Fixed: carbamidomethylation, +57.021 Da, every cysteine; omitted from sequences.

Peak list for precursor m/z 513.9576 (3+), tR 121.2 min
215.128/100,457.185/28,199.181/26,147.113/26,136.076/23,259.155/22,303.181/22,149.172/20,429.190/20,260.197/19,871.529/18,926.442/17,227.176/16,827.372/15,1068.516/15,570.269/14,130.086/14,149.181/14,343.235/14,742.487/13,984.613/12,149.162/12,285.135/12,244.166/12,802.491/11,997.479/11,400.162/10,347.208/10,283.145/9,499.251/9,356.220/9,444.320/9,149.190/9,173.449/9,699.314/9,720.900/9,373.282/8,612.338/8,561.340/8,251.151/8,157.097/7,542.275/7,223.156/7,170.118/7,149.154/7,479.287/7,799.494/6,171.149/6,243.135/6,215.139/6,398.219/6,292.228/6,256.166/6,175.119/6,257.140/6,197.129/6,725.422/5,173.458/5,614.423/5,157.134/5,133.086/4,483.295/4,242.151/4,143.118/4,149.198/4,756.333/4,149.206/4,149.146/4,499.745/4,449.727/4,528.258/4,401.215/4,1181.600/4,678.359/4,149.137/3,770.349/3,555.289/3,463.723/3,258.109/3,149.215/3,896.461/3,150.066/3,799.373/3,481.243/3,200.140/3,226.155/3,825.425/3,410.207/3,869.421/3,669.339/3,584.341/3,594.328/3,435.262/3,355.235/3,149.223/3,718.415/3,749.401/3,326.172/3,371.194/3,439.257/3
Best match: VGDFHIEGAVAALLK (near certain)
Modifications: none; Theoretical neutral mass: 1538.8457 Da; Mass error: +3.4 ppm; Matched intensity: 28%; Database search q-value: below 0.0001; Taxon: Fusobacterium nucleatum
Fragment assignments:
147.113 → y1
260.197 → y2
373.282 → y3
444.320 → y4
614.423 → y6
343.235 → y7²⁺
742.487 → y8
871.529 → y9
984.613 → y10
561.340 → y11²⁺
720.900 → y14²⁺
157.097 → b2
669.339 → b6
926.442 → b9
463.723 → b9²⁺
130.086 → y1-NH3
242.151 → internal-AVA
256.166 → internal-AAL
258.109 → internal-EGA
355.235 → internal-VAAL
371.194 → internal-IEGA
398.219 → internal-FHI
400.162 → internal-DFH
457.185 → internal-GDFH

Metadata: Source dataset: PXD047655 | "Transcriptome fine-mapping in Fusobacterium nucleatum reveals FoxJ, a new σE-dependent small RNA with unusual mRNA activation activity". Taxon: Fusobacterium nucleatum subsp. nucleatum ATCC 23726. Experimental condition: strain: ATCC 23726; material: cells; genome: NZ_CP028109.1. Protein cleavage by trypsin. The peptide ions were fragmented by HCD; the mass spectrometer was Orbitrap Fusion.